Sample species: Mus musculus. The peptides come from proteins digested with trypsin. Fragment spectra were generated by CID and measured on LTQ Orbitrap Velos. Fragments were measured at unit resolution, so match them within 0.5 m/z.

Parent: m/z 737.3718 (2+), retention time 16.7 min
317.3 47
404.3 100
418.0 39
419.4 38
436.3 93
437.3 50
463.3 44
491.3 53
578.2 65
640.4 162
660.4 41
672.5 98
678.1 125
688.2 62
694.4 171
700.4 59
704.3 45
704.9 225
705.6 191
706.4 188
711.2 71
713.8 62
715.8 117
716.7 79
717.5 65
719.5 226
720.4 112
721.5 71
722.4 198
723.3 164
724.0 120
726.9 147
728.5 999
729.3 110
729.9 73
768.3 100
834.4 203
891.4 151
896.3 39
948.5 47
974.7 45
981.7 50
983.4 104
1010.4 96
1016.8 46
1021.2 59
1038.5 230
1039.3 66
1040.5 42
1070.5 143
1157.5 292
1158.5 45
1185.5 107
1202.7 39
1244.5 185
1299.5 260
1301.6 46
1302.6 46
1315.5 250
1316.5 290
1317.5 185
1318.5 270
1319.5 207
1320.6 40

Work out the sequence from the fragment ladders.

The precursor at m/z 737.3718 with charge 2+ has a neutral mass of 1472.729 Da.

y ions: C-terminus first, starting mass water plus a proton (19.018):
y 436.3: +417.3 = residues left unassigned
y 640.4: +204.1 = tentatively F + G, or G + M(+15.99), order unknown
y 768.3: +127.9 = Q
y 983.4: +215.1 = tentatively N + T, or Q + S, order unknown
y 1070.5: +87.1 = S
y 1157.5: +87.0 = S
From the final y ion to the whole peptide (MH+): 316.2 = S with the terminal +229.16

b series (read from the N-terminus; start 1.007, a proton):
b1 317.3: +316.3 = S with the terminal +229.16
b2 404.3: +87.0 = S
b3 491.3: +87.0 = S
b4 578.2: +86.9 = S
b5 706.4: +128.2 = Q
b6 834.4: +128.0 = Q
b7 891.4: +57.0 = G
b8 1038.5: +147.1 = F
b9 1185.5: +147.0 = F
b10 1299.5: +114.0 = N
How far from the last b ion to MH+ minus water? 156.2 = R

The peptide in the match is (tmt)-SSSSQQGFFNR, at 1472.721 Da by calculation.

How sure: 99%
Annotation: y3 = 436.3; y5 = 640.4; y6 = 768.3; y8 = 983.4; y9 = 1070.5; y10 = 1157.5; b1 = 317.3; b2 = 404.3; b3 = 491.3; b4 = 578.2; b5 = 706.4; b6 = 834.4; b7 = 891.4; b8 = 1038.5; b9 = 1185.5; b10 = 1299.5; a3 = 463.3; precursor-H2O^2 = 728.5; b8 iso1 = 1039.3; y10 iso1 = 1158.5